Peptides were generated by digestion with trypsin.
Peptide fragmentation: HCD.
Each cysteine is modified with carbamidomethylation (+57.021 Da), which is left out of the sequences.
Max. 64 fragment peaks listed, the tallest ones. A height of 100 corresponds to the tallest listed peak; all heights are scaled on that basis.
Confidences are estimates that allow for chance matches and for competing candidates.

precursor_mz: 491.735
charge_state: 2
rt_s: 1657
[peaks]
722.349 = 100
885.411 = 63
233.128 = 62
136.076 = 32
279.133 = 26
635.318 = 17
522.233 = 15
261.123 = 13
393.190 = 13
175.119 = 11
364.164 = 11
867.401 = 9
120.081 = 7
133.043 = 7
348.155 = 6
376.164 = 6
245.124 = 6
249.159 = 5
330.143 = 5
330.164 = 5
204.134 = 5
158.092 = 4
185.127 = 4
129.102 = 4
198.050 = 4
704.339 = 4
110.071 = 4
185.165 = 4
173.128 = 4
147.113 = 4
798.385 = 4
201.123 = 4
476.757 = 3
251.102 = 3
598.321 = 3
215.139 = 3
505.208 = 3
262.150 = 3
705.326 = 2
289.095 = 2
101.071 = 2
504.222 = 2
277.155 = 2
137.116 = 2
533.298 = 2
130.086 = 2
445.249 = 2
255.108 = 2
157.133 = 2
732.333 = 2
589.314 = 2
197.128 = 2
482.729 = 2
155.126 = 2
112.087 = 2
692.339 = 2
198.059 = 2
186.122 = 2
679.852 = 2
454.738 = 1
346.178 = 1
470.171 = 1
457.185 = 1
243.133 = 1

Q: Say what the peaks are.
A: 175.119 -> y1 +R | 262.150 -> y2 +S | 393.190 -> y3 +M | 522.233 -> y4 +E | 635.318 -> y5 +I | 722.349 -> y6 +S | 885.411 -> y7 +Y | 261.123 -> b2 +PY | 348.155 -> b3 +S | 158.092 -> y1-NH3 | 245.124 -> y2-NH3 | 376.164 -> y3-NH3 | 504.222 -> y4-H2O | 505.208 -> y4-NH3 | 704.339 -> y6-H2O | 705.326 -> y6-NH3 | 867.401 -> y7-H2O | 330.143 -> b3-H2O | 233.128 -> a2 | 482.729 -> precursor-H2O 2+ | 173.128 -> int(SI-CO) | 201.123 -> int(SI) | 215.139 -> int(IE-CO) | 243.133 -> int(IE) | 251.102 -> int(YS) | 330.164 -> int(SIE) | 112.087 -> immonium R-NH3 | 136.076 -> immonium Y

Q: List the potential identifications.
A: PYSIEMSR (prob. 99%)

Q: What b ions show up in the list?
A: b2 and b3.